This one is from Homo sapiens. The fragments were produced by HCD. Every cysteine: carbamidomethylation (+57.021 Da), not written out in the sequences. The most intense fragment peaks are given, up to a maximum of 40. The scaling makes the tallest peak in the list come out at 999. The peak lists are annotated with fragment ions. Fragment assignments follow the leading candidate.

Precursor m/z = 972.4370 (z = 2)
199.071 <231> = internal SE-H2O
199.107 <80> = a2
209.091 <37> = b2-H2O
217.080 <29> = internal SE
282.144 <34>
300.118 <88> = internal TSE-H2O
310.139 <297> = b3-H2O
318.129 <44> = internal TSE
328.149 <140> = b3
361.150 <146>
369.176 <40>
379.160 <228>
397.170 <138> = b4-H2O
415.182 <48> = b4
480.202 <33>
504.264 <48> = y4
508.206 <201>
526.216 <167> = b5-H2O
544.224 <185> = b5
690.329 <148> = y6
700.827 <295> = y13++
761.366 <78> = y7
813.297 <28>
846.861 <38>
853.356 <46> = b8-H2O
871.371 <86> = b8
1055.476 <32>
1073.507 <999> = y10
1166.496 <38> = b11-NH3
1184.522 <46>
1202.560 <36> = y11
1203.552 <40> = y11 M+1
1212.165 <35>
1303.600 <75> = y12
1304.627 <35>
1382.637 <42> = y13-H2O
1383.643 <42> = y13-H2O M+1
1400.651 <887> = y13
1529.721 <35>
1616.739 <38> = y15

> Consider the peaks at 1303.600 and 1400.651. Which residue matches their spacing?
Between the peaks lies a gap of 97.051, matching proline (P), for which the residue mass is 97.053.

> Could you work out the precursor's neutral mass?
Take the m/z, subtract 1.00728, multiply what remains by 2, and you get 1942.859 Da.

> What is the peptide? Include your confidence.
{"EPTSEPTEPSQAGEDLEK": "99%"}

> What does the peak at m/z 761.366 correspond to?
That's y7 at m/z 761.366, in other words the last 7 residues (AGEDLEK), charge 1+.